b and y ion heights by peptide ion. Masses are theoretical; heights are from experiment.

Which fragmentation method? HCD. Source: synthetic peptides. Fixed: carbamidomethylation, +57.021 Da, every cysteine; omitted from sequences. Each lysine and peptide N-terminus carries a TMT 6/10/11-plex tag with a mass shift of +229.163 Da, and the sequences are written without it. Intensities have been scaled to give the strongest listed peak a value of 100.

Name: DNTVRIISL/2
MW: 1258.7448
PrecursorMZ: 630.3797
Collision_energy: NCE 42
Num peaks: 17
132.102 15 y1
219.134 37 y2
332.218 2 y3
345.197 49 b1
408.232 99 b5^2
459.240 24 b2
464.774 22 b6^2
521.316 16 b7^2
560.288 100 b3
564.832 11 b8^2
601.403 6 y5
659.356 35 b4
700.472 7 y6
801.519 5 y7
815.457 2 b5
915.562 35 y8
928.541 2 b6

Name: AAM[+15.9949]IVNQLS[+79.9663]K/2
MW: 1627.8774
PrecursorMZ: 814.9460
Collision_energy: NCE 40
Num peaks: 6
301.207 96 b1
372.244 100 b2
376.276 54 y1
519.280 31 b3
632.364 10 b4
845.475 9 b6

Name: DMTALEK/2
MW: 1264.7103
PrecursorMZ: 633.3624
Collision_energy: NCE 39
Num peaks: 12
345.197 100 b1
376.276 75 y1
476.238 37 b2
505.318 42 y2
577.285 44 b3
618.402 30 y3
648.322 59 b4
689.440 27 y4
761.406 34 b5
790.487 21 y5
890.449 29 b6
921.528 21 y6

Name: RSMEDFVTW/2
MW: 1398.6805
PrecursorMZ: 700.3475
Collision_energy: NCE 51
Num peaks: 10
205.097 37 y1
306.145 6 y2
367.197 34 b4^2
386.271 17 b1
424.710 100 b5^2
473.303 5 b2
604.344 6 b3
733.386 37 b4
848.413 89 b5
995.482 4 b6

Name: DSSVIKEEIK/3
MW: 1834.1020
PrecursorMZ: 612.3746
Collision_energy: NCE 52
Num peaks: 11
345.197 56 b1
376.276 33 y1
432.229 27 b2
489.360 13 y2
519.261 100 b3
544.839 5 b6^2
609.361 15 b7^2
618.330 51 b4
730.424 7 b9^2
731.414 21 b5
747.445 13 y4